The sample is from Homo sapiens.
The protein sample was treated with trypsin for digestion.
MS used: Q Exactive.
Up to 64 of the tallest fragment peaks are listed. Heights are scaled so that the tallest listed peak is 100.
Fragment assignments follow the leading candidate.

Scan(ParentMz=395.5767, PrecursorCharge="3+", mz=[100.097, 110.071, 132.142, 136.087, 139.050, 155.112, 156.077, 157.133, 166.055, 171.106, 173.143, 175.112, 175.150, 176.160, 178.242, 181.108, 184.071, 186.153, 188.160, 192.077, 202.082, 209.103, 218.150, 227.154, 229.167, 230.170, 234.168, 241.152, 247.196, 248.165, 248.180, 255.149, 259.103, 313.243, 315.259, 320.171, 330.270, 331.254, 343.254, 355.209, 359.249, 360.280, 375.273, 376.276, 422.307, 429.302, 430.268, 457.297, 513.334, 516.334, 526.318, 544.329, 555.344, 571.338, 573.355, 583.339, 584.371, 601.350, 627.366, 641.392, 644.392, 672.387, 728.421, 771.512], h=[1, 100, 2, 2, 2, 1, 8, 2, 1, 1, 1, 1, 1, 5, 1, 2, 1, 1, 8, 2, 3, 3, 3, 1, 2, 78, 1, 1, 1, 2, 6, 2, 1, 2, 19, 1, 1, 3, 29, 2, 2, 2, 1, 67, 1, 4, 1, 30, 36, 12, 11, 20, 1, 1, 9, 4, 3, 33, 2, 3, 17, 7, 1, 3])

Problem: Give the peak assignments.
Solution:
110.071: H immonium
230.170: cleaved tag
376.276: y1
513.334: y2
601.350: b4
457.297: b2
343.254: b1
544.329: b3
315.259: a1
644.392: a5
516.334: a3
526.318: b3-H2O
573.355: a4
672.387: b5
583.339: b4-H2O
429.302: a2
641.392: y4
202.082: int. NS
209.103: int. AH
584.371: y3
359.249: y1-NH3
181.108: int. AH-CO
259.103: int. NSG
184.071: int. NS-H2O
728.421: y5

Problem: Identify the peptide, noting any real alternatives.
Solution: [TMT6plex]-INSGAHK[TMT6plex]
Assignment confidence: 0.99
Other candidates: none

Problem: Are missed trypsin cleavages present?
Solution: Zero missed sites.

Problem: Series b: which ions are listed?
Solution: b1, b2, b3, b4 and b5.